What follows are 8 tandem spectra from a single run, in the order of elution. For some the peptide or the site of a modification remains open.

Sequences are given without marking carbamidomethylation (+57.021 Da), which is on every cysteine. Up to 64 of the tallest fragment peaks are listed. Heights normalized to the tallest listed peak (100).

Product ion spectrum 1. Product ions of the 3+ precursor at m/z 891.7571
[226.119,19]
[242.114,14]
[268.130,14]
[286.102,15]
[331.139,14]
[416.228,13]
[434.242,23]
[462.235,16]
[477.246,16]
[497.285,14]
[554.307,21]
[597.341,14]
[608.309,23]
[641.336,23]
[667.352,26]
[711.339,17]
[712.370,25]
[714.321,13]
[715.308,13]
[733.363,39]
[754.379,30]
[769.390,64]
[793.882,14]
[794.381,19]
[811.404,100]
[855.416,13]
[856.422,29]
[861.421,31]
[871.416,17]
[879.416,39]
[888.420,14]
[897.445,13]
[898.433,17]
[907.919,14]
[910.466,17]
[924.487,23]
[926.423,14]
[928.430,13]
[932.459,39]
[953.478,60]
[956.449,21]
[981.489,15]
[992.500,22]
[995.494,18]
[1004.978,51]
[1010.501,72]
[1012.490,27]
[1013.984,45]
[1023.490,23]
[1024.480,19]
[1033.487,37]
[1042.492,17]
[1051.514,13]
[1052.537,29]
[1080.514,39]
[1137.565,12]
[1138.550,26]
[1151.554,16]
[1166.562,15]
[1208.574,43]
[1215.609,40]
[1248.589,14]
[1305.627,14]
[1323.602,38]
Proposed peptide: GFSGLQGPPGPP(ox)GSPGEQGPSGASGPAGPR
P(correct): 65%
Other candidates: GFSGLQGPPGPPGSP(ox)GEQGPSGASGPAGPR (5%); something else (30%)
The site of the modification is ambiguous.
Peak annotations under the best match:
mz,ion
1010.501,y12
769.390,y9
953.478,y11
1004.978,y23-H2O++
1013.984,y23++
879.416,y20-H2O++
1033.487,y24-H2O++
856.422,y10
1138.550,y13
712.370,y8
641.336,y7
434.242,a5
992.500,y12-H2O
956.449,y22-H2O++
554.307,y6
226.119,internal-GPA
995.494,b11
898.433,b10
711.339,y16++
1042.492,y24++
462.235,b5
477.246,y11++
268.130,internal-GPP(ox)
331.139,b4-H2O
888.420,y20++
242.114,internal-GSP
497.285,y5
907.919,y21-H2O++

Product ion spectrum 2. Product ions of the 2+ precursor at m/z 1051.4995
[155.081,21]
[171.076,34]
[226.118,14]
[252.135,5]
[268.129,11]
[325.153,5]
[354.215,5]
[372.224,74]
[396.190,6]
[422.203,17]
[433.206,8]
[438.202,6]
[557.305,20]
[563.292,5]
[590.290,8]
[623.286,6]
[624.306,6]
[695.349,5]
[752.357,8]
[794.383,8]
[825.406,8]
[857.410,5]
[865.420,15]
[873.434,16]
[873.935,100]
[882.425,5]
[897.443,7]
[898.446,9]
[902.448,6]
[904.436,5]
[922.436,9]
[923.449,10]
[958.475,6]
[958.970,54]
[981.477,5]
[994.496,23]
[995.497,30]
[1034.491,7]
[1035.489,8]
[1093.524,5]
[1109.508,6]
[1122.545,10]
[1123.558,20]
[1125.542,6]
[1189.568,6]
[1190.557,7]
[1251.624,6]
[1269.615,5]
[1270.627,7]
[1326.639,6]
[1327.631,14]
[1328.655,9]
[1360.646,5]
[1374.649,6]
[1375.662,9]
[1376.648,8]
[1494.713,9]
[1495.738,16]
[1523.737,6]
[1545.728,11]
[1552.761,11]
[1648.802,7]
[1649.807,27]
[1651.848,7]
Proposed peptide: GEP(ox)GPPGPAGFAGPPGADGQPGAK
P(correct): 40%
Other candidates: something else (60%)
Peak annotations:
mz,ion
372.224,y4
994.496,y11
557.305,y6
422.203,internal-P(ox)GPPG
873.434,y20++
226.118,internal-GPA
268.129,internal-P(ox)GP
1122.545,y13
1494.713,y17
898.446,y10 13C
1035.489,y12-NH3 13C
897.443,y10
1034.491,y12-NH3
1270.627,y14 13C
1648.802,y19
1326.639,y15
1251.624,y14-H2O
958.475,y22++
252.135,internal-GPP
354.215,y4-H2O
1269.615,y14

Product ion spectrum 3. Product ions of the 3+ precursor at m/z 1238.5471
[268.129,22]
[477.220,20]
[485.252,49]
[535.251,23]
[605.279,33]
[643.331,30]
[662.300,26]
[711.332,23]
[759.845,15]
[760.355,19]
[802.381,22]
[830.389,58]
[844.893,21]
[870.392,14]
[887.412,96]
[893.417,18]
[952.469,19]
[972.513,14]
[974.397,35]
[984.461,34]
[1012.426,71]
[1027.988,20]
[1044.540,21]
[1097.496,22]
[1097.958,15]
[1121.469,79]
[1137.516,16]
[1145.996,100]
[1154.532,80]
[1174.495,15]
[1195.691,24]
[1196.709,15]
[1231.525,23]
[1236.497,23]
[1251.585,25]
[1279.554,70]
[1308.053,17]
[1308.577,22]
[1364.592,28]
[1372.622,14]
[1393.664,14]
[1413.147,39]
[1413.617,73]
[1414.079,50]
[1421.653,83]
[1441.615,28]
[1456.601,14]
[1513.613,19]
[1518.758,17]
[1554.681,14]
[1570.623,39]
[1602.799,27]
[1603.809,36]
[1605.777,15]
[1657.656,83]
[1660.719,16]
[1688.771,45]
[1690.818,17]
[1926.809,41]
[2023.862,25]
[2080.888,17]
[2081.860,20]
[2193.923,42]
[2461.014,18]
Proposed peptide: GPQGHQGPAGPP(ox)GPP(ox)GPP(ox)GPPGVSGGGYDFGYDGDFYR
P(correct): 35%
Other candidates: something else (65%)
Peak annotations:
mz,ion
887.412,b10
1421.653,b16
1657.656,y15-H2O
1154.532,b13
1121.469,y9-H2O
830.389,b9
485.252,y3
1688.771,b19
1570.623,y14-H2O
974.397,y8-H2O
984.461,b11
605.279,b6
662.300,b7
1251.585,b14
711.332,b16++
1236.497,y10-H2O
535.251,internal-PP(ox)GPP(ox)G
268.129,internal-GPP(ox)
844.893,b19++
477.220,b5
1513.613,y13-H2O
893.417,b20++
1137.516,b13-NH3
870.392,b10-NH3
1393.664,a16

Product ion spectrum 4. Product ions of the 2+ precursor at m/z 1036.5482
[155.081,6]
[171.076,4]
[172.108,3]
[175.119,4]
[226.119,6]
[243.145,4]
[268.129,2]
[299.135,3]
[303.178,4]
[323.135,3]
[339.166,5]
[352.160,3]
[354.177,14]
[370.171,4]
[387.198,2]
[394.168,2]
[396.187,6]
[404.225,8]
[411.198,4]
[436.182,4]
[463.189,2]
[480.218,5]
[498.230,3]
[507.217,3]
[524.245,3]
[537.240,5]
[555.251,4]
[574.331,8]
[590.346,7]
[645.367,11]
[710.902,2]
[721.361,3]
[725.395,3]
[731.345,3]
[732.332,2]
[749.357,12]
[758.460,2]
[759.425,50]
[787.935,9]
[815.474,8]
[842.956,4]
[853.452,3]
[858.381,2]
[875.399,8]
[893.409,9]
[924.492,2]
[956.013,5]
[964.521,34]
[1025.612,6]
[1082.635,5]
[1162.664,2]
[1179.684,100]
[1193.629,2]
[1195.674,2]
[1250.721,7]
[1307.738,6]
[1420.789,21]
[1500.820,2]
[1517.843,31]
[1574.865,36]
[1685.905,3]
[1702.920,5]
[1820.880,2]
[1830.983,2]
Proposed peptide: GSPGAQGPP(ox)GAPGPLGIAGITGAR
P(correct): 75%
Other candidates: something else (25%)
Peak annotations:
mz,ion
1179.684,y13
759.425,y17++
1574.865,y18
964.521,y22++
1517.843,y17
1420.789,y16
354.177,internal-PGAQ
645.367,y7
893.409,b11
787.935,y18++
404.225,y4
875.399,b11-H2O
815.474,y9
574.331,y6
590.346,y13++
1250.721,y14
1025.612,y11
1307.738,y15
226.119,internal-PGA
155.081,internal-PG
396.187,internal-QGPP(ox)
1082.635,y12
956.013,y22-NH3++
1702.920,y19
339.166,internal-PP(ox)GA
537.240,b7-H2O
480.218,b6-H2O
171.076,internal-P(ox)G
303.178,y3
175.119,y1
411.198,internal-PGAQG
370.171,b5
555.251,b7
842.956,y19-H2O++
498.230,b6
352.160,b5-H2O
299.135,b4
1685.905,y19-NH3
710.902,y16++
268.129,internal-GPP(ox)
1830.983,y21
1162.664,y13-NH3
387.198,y4-NH3
1500.820,y17-NH3

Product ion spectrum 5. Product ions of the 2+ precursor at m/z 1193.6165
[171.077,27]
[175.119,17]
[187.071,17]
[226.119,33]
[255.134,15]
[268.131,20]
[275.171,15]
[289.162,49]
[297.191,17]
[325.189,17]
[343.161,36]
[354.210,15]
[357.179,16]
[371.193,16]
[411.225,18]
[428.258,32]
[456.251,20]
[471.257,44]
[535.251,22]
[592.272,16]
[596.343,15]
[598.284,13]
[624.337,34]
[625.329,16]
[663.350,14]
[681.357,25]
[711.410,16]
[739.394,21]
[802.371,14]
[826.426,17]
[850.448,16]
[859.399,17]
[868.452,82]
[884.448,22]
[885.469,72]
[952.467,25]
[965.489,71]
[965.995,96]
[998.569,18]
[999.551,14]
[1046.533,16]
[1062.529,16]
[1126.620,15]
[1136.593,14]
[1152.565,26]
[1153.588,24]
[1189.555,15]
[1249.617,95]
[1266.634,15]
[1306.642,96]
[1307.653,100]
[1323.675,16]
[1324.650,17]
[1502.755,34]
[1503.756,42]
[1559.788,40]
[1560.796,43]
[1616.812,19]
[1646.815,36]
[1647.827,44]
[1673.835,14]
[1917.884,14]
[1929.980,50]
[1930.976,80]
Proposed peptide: GEVGLP(ox)GLSGPVGPPGNPGANGLTGAK
P(correct): 40%
Other candidates: something else (60%)
Peak annotations:
mz,ion
1307.653,y15
965.995,y22++
868.452,y10-NH3
1930.976,y22
885.469,y10
1647.827,y19
1560.796,y18
1503.756,y17
343.161,b4
226.119,internal-PGA
1153.588,y13
739.394,b8
268.131,b3-H2O
456.251,b5
187.071,b2
826.426,b9
371.193,internal-P(ox)GLS
275.171,y3
1136.593,b13

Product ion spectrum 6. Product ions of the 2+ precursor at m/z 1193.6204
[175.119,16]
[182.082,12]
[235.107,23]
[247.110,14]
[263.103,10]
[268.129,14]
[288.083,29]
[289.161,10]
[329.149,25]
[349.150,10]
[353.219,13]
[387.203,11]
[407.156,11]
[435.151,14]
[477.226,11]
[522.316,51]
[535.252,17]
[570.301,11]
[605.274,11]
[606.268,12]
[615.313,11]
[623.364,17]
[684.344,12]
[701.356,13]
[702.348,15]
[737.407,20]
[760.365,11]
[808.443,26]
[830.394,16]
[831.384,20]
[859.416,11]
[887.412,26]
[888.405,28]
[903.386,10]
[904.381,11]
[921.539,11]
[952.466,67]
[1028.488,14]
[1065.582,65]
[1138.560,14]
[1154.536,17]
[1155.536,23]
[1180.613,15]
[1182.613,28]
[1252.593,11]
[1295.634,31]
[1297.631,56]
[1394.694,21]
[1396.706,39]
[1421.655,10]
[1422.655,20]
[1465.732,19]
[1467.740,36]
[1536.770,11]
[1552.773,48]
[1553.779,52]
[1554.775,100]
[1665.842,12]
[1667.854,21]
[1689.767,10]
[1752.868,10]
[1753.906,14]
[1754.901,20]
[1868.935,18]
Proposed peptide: LGLSFNSISAVDN(deam)GSLANTPHLR via the M+2 peak
P(correct): 90%
Other candidates: nothing close
Peak annotations:
mz,ion
1554.775,y15 13C2
1065.582,y10
1553.779,y15 13C
522.316,y4
1552.773,y15
1295.634,y12
288.083,internal-DN(deam)G
808.443,y7
1394.694,y13
737.407,y6
1465.732,y14
623.364,y5
175.119,y1
702.348,b7-NH3
1180.613,y11
353.219,b4-H2O
701.356,b7-H2O
1665.842,y16
615.313,b6-NH3
349.150,internal-SFN

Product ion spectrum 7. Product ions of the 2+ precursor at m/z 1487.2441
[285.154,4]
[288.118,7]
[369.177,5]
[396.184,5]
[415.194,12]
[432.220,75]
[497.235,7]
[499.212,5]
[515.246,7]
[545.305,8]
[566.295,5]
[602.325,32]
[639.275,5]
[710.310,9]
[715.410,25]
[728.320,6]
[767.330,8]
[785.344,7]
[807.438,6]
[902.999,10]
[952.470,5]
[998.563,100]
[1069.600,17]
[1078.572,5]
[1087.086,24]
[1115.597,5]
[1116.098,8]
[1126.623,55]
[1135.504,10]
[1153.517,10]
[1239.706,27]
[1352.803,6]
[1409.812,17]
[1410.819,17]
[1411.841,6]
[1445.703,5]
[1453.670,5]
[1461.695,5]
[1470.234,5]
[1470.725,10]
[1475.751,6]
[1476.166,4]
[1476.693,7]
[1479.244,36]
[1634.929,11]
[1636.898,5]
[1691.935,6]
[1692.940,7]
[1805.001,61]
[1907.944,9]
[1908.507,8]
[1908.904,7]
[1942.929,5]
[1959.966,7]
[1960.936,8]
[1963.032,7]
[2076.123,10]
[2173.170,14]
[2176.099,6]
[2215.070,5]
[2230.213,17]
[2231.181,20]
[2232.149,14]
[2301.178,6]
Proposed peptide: GPSGEAGTAGP(ox)P(ox)GTP(ox)GPQGLLGAP(ox)GILGLP(ox)GSR
P(correct): 70%
Other candidates: something else (30%)
Peak annotations:
mz,ion
998.563,y10
432.220,y4
1805.001,y19
1126.623,y12
602.325,y6
1239.706,y13
715.410,y7
1410.819,y15 13C
1409.812,y15
1069.600,y11
415.194,y4-NH3
1634.929,y17
2076.123,y22
902.999,y19++
710.310,b9-H2O
767.330,b10-H2O
545.305,y5
785.344,b10
1692.940,y18 13C
1691.935,y18
728.320,b9
566.295,internal-P(ox)GPQGL
639.275,b8-H2O
499.212,b6
369.177,internal-TP(ox)GP

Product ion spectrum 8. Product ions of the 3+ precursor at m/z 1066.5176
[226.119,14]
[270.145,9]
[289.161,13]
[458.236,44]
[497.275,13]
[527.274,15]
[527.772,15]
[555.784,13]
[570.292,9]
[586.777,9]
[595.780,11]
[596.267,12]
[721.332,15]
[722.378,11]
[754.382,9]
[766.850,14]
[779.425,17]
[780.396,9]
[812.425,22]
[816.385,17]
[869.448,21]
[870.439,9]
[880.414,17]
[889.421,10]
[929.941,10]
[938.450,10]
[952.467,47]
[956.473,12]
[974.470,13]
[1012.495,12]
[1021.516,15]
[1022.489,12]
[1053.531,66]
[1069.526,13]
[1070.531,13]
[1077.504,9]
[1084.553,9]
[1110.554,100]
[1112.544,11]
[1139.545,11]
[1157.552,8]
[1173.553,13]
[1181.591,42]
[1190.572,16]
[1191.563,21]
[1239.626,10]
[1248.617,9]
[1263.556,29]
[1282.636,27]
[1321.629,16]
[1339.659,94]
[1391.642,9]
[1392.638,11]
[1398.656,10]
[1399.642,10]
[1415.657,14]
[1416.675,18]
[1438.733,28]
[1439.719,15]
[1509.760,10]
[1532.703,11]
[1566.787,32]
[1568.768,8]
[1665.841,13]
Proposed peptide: GPSGPP(ox)GPDGNKGEP(ox)GVVGAVGTAGPSGPSGLPGER
P(correct): 35%
Other candidates: something else (65%)
Peak annotations:
mz,ion
1110.554,y12
1339.659,y15
1053.531,y11
458.236,y4
1181.591,y13
1566.787,y18
1263.556,b14
1438.733,y16
1282.636,y14
812.425,y8
869.448,y9
880.414,b20++
816.385,b18++
527.772,y11++ 13C
527.274,y11++
766.850,b17++
226.119,internal-AGP
555.784,y12++
497.275,internal-P(ox)GVVGA
1665.841,y19
956.473,y10
1532.703,b17
1112.544,b26-H2O++
929.941,b21++
1509.760,y17
270.145,internal-P(ox)GV
1077.504,b12

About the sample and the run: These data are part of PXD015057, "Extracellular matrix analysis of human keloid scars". Origin (species): Homo sapiens. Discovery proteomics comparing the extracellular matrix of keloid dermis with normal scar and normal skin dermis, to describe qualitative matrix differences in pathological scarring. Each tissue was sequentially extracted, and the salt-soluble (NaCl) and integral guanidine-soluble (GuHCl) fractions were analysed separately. Sample conditions: material: dermis (de-epithelialized skin); extract: 4 M guanidine hydrochloride (integral ECM fraction). Proteins were digested with trypsin. Data were collected on Q Exactive.